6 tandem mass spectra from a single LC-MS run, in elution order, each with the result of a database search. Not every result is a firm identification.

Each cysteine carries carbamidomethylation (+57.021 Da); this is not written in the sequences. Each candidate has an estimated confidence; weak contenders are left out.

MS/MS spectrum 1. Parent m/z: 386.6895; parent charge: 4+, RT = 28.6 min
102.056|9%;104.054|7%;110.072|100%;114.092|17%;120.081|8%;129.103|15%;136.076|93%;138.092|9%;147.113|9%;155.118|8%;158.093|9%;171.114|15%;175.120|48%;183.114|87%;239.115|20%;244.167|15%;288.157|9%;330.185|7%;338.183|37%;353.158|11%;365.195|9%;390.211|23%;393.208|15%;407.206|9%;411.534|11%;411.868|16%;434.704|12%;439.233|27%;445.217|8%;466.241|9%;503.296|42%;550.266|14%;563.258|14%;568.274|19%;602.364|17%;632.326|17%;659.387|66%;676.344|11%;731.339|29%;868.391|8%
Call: (pyro)-EVTHNIHYETYR
Match confidence: 70%
Annotated peaks:
- 102.056: E immonium
- 110.072: H immonium
- 136.076: Y immonium
- 158.093: y1-NH3+
- 175.120: y1+
- 183.114: a2+
- 239.115: internal TH
- 338.183: y2+
- 353.158: internal THN
- 365.195: internal HNI
- 407.206: b7++
- 411.534: y9+++
- 411.868: y9+++ iso1
- 434.704: y6++
- 439.233: y3+
- 445.217: y10+++
- 466.241: internal THNI
- 550.266: y4-H2O+
- 563.258: b5+
- 568.274: y4+
- 676.344: b6+
- 731.339: y5+
- 868.391: y6+

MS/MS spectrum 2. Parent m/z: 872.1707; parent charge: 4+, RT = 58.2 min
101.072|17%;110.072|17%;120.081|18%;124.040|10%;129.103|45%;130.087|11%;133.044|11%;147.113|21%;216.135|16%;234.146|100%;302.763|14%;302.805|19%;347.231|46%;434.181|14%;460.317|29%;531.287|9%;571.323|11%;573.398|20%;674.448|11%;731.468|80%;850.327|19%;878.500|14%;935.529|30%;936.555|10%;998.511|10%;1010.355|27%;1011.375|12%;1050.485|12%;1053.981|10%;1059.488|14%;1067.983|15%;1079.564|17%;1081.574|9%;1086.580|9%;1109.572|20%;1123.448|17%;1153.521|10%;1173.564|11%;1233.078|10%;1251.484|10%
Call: not identified

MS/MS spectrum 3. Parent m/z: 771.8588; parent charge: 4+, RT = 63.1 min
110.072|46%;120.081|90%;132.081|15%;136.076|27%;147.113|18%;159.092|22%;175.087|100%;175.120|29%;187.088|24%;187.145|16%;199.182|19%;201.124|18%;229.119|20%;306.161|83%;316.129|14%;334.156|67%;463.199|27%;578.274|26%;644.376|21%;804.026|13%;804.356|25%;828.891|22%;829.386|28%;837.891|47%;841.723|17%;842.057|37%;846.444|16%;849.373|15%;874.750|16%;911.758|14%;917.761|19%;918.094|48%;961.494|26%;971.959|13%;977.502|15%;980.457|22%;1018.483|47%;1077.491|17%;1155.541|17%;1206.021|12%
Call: FWEVISD(-h2o)EHGIDPTGTYHGDSDLQLDR
Match confidence: 15%
Other contenders: FWEVISDE(-h2o)HGIDPTGTYHGDSDLQLDR, 10%; FWEVIS(-h2o)DEHGIDPTGTYHGDSDLQLDR, 10%
The doubt is over which residue is modified.
Annotated peaks (first sequence):
- 110.072: H immonium
- 120.081: F immonium
- 136.076: Y immonium
- 159.092: W immonium
- 175.120: y1+
- 201.124: internal IS
- 229.119: internal EV
- 306.161: a2+
- 316.129: internal WE
- 334.156: b2+
- 463.199: b3+
- 578.274: y10++
- 644.376: y5+
- 804.026: y22+++
- 804.356: y22+++ iso1
- 828.891: y15-H2O++
- 829.386: y15-NH3++
- 837.891: y15++
- 841.723: y23+++
- 842.057: y23+++ iso1
- 846.444: y7+
- 874.750: y24+++
- 917.761: y25+++
- 918.094: y25+++ iso1
- 971.959: y18-NH3++
- 980.457: y18++
- 1018.483: y9+
- 1155.541: y10+

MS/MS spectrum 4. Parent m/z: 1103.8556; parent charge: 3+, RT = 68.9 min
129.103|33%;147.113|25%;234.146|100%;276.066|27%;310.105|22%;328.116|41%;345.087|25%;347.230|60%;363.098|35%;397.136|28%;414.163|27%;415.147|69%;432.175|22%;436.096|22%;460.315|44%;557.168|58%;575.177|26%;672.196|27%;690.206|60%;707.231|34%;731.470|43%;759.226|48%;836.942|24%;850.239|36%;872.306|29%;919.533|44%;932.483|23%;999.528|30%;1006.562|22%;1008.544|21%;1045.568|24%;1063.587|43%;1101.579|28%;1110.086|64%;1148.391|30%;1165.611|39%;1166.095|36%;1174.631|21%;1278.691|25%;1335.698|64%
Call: (pyro)-ESESCDCLQGFQLTHSLGGGTGSGMGTLLISK
Match confidence: 40%
Annotated peaks:
- 129.103: y1-H2O+
- 147.113: y1+
- 234.146: y2+
- 276.066: internal CD
- 310.105: b3-H2O+
- 328.116: b3+
- 345.087: internal SCD-H2O
- 347.230: y3+
- 363.098: internal SCD
- 397.136: b4-H2O+
- 415.147: b4+
- 436.096: internal CDC
- 460.315: y4+
- 557.168: b5-H2O+
- 575.177: b5+
- 672.196: b6-H2O+
- 690.206: b6+
- 731.470: y7+
- 836.942: y18++
- 850.239: b7+
- 919.533: y9+
- 999.528: y21-NH3++
- 1006.562: y10+
- 1045.568: y11-H2O+
- 1063.587: y11+
- 1101.579: y23-NH3++
- 1110.086: y23++
- 1335.698: y15+

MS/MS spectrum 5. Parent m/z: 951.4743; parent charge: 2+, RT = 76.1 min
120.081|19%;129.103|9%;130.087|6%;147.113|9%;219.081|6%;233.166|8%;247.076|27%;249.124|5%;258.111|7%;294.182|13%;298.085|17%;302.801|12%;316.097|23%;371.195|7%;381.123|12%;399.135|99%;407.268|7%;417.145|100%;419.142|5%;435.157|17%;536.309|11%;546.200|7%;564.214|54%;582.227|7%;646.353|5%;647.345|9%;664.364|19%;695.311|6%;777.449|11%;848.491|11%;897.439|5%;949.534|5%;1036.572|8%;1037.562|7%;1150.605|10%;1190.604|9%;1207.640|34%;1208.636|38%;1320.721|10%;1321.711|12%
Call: M(ox)ADTFIGNSTAIQELFK
Match confidence: 75%
Annotated peaks:
- 120.081: F immonium
- 129.103: y1-H2O+
- 130.087: y1-NH3+
- 147.113: y1+
- 219.081: b2+
- 249.124: internal TF
- 258.111: internal QE
- 294.182: y2+
- 316.097: b3-H2O+
- 371.195: internal IQE
- 407.268: y3+
- 417.145: b4-H2O+
- 435.157: b4+
- 536.309: y4+
- 564.214: b5-H2O+
- 582.227: b5+
- 646.353: y5-H2O+
- 647.345: y5-NH3+
- 664.364: y5+
- 695.311: b6+
- 777.449: y6+
- 848.491: y7+
- 949.534: y8+
- 1036.572: y9+
- 1150.605: y10+
- 1190.604: y11-NH3+
- 1207.640: y11+
- 1208.636: y11+ iso1
- 1320.721: y12+

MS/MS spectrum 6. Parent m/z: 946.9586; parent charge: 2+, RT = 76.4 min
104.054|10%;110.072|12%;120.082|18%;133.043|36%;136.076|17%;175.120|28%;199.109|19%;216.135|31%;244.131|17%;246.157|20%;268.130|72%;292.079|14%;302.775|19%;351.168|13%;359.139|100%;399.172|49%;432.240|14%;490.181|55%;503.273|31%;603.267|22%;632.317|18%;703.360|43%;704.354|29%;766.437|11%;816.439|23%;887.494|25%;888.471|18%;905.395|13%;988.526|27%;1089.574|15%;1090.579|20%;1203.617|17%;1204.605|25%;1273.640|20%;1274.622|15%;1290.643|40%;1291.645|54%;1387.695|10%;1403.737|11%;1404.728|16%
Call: (fo)-AVCMLSNTTAIAEAWAR
Match confidence: 90%
Annotated peaks:
- 104.054: M immonium
- 133.043: C(cam) immonium
- 175.120: y1+
- 199.109: b2+
- 246.157: y2+
- 292.079: internal CM
- 359.139: b3+
- 432.240: y3+
- 490.181: b4+
- 503.273: y4+
- 603.267: b5+
- 632.317: y5+
- 703.360: y6+
- 816.439: y7+
- 905.395: b8+
- 988.526: y9+
- 1089.574: y10+
- 1090.579: y10+ iso1
- 1203.617: y11+
- 1290.643: y12+
- 1291.645: y12+ iso1
- 1403.737: y13+

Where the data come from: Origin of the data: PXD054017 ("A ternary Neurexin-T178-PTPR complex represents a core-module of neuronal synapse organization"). The study covers Mus musculus and Rattus norvegicus. Brain or neuron membrane fractions solubilized in CL-91, affinity-purified, run briefly on SDS-PAGE, lanes cut in two sections, in-gel trypsin digest; nanoLC C18, acetic acid/acetonitrile gradient, Orbitrap Elite (CID top10) or Q Exactive HF-X (HCD top25), positive mode. Proteolysis: trypsin. Fragmentation mode: HCD.